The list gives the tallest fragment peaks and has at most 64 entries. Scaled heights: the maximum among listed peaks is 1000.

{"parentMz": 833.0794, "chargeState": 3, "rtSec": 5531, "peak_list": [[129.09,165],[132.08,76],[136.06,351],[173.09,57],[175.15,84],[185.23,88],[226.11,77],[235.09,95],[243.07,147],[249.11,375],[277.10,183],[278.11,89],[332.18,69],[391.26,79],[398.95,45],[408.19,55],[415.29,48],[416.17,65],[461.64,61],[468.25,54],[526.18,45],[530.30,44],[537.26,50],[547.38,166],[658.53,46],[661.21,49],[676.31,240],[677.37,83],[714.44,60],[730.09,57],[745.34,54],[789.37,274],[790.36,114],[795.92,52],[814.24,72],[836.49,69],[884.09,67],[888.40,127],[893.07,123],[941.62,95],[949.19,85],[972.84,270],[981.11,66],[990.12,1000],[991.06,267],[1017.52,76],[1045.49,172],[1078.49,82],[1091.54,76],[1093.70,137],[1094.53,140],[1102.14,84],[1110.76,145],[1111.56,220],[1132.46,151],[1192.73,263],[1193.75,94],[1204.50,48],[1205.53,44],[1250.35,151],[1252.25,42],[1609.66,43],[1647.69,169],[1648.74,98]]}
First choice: IYNQPPHPTMSVDEVLEMLQR
Probability: 0.99
Other contenders: -
Modifications: none | Chemical formula: C109H173N29O34S2 | Theoretical neutral mass: 2496.2141 Da | Mass error: +0.9 ppm | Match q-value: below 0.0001 | Observed mass: 2496.216 Da | Residues whose order the peaks leave open: P8-V12, L19-Q20
Peak assignments: immonium Y 136.06, y1+ 175.15, a2+ 249.11, b2+ 277.10, b3+ 391.26, y3+ 416.17, y4-NH3+ 530.30, y4+ 547.38, y5+ 676.31, y5+ isotope 677.37, y6+ 789.37, y6+ isotope 790.36, y15-H2O++ 884.09, y7+ 888.40, y15++ 893.07, y16++ 941.62, y17-H2O++ 981.11, y17++ 990.12, y8+ 1017.52, y18-NH3++ or y18-H2O++ 1045.49, y19-H2O++ 1102.14, y19++ 1110.76, y9+ 1132.46, y20++ 1192.73, b14+ 1609.66, y14+ 1647.69, y14+ isotope 1648.74

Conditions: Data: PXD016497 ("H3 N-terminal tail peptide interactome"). Sample from Xenopus laevis. Proteolytic enzyme: trypsin. Fragmentation: HCD; instrument: Orbitrap Fusion. Fragment m/z values are accurate only to about 0.5.